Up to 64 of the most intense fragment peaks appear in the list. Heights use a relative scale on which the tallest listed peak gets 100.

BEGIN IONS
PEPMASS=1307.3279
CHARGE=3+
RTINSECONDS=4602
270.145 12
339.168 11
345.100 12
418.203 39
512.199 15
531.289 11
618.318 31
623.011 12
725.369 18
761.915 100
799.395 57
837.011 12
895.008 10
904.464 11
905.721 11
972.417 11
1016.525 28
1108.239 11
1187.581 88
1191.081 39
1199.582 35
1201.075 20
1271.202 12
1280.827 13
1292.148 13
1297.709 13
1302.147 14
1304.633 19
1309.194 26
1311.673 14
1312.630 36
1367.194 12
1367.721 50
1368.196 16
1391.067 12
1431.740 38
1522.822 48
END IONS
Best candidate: ENISNAAVM[Oxidation]IQPSLTTYSFNSLPQPALLDVASIGADR (60%)
Peaks accounted for: 418.203 [y4] | 531.289 [y5] | 618.318 [y6] | 1016.525 [y10] | 1297.709 [y13] | 1522.822 [y15] | 761.915 [y15 2+] | 1367.194 [y26 2+] | 799.395 [b8] | 1187.581 [b11] | 339.168 [b3-H2O]

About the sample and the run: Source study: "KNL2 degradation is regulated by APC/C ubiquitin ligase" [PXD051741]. Sample source (organism): Arabidopsis thaliana. Sample details: extract: IgG bead affinity purification, in-gel tryptic digest. The peptides come from proteins digested with trypsin. The peptides were measured on maXis.